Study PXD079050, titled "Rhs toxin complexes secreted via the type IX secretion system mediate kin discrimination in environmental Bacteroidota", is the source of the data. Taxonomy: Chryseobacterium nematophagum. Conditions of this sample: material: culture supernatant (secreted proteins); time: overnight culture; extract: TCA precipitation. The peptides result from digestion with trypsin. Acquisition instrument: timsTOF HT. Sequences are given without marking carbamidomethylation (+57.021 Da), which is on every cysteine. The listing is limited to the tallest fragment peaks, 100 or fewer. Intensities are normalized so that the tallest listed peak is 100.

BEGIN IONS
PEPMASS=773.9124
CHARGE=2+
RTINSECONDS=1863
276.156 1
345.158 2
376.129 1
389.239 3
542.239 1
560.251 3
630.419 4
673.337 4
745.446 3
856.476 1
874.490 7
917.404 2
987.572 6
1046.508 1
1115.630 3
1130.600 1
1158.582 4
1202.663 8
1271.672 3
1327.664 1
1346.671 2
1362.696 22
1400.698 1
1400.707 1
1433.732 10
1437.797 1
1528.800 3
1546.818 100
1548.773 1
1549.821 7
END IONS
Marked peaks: 1546.818 -> precursor, 1362.696 -> y11, 1433.732 -> y12, 1202.663 -> y10, 874.490 -> y7, 987.572 -> y8, 673.337 -> b6, 1158.582 -> b10, 630.419 -> y5, 560.251 -> b5, 1271.672 -> b11, 745.446 -> y6, 1115.630 -> y9, 389.239 -> y3, 345.158 -> b3, 917.404 -> b8, 542.239 -> b5-H2O, 1400.707 -> b12, 276.156 -> y2, 376.129 -> internal CSQ, 856.476 -> y7-H2O
Match: LACSQIEDKIIEK (prob. 0.99)
Modifications: only the fixed ones
Formula: C66H115N17O23S
Monoisotopic mass: 1545.8072 Da
Precursor error: +1.9 ppm
Share of listed intensity explained: 91%
Bond coverage: 11 of 12
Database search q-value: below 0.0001
Taxon: Chryseobacterium nematophagum
Precursor neutral mass: 1545.810 Da